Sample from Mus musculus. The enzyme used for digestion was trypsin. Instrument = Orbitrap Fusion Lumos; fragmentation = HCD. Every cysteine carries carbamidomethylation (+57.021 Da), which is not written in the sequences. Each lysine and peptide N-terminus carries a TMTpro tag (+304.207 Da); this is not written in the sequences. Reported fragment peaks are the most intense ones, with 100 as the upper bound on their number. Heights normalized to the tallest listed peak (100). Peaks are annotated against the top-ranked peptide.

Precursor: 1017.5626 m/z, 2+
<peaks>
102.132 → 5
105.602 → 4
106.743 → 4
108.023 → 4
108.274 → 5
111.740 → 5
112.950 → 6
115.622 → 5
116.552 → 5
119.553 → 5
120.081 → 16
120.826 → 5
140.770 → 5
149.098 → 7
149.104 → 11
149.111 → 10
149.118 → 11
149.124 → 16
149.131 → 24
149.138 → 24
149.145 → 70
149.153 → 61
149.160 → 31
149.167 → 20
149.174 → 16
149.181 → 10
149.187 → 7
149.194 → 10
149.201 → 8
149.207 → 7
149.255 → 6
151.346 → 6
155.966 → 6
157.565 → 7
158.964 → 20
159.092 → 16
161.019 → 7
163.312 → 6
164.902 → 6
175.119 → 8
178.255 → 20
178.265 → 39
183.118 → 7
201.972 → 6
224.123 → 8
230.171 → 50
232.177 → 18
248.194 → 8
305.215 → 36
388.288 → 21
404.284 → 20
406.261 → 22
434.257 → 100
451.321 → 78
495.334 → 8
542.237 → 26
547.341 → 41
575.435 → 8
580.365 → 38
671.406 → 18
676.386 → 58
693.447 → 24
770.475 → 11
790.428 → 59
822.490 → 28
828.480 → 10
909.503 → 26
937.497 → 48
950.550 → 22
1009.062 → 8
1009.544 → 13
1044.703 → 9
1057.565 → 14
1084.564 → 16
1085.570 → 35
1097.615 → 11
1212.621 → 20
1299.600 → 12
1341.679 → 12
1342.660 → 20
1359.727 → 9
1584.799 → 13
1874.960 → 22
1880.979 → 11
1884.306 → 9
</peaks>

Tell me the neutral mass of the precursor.
The neutral mass is 2033.111 Da, from (m/z − 1.00728) × 2.

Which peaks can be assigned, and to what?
[(451.321, "y1 +K"), (580.365, "y2 +E"), (693.447, "y3 +L"), (822.490, "y4 +E"), (950.550, "y5 +Q"), (1097.615, "y6 +F"), (434.257, "b1 +E"), (547.341, "b2 +L"), (676.386, "b3 +E"), (790.428, "b4 +N"), (937.497, "b5 +F"), (1084.564, "b6 +F"), (1212.621, "b7 +Q"), (406.261, "a1"), (909.503, "a5"), (120.081, "imm F"), (305.215, "whole tag")]

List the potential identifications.
ELENFFQELEK (fairly confident, 90%)

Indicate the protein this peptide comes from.
Calretinin (Calb2, Q08331), residues 40 to 50.